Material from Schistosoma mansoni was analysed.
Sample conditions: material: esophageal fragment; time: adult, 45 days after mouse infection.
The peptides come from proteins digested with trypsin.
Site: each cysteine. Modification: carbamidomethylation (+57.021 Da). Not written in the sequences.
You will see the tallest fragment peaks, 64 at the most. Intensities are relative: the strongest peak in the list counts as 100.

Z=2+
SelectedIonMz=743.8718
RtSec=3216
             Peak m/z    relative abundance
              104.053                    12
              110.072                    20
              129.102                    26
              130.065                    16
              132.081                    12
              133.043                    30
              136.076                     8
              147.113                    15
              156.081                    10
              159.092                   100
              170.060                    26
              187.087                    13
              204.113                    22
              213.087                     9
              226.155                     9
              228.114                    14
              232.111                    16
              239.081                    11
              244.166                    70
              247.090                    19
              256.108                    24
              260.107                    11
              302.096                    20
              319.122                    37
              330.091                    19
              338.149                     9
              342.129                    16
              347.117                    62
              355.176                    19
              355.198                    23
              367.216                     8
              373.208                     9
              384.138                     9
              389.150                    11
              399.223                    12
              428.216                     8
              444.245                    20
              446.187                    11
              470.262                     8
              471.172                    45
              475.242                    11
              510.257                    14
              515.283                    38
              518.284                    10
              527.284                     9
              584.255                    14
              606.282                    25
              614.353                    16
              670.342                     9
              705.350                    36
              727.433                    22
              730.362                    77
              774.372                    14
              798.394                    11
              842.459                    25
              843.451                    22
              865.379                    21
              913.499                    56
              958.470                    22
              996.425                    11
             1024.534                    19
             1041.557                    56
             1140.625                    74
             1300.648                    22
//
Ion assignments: 147.113 y1 | 244.166 y2 | 373.208 y3 | 444.245 y4 | 515.283 y5 | 614.353 y6 | 727.433 y7 | 842.459 y8 | 913.499 y9 | 1041.557 y10 | 1140.625 y11 | 1300.648 y12 | 347.117 b2 | 446.187 b3 | 129.102 y1-18 | 226.155 y2-18 | 355.198 y3-18 | 1024.534 y10-17 | 319.122 a2 | 232.111 internal CV-28 | 260.107 internal CV | 399.223 internal ADLV | 428.216 internal QADL | 133.043 imm C(cam) | 159.092 imm W
Peptide: WCVQADLVAAEPK
Posterior probability: 99%
Calculated mass: 1485.7286 Da
Error: +0.3 ppm
Backbone bonds with an ion: 12 of 12
Protein's organism: Schistosoma mansoni
Order taken from the database: none
Probable co-eluting peptide: SIHHMVCMCLDIPDEEIK (3+, m/z 743.01): 475.242 b4 | 518.284 y4 | 606.282 b5 | 705.350 b6 | 730.362 y6 | 843.451 y7 | 865.379 b7 | 958.470 y8 | 996.425 b8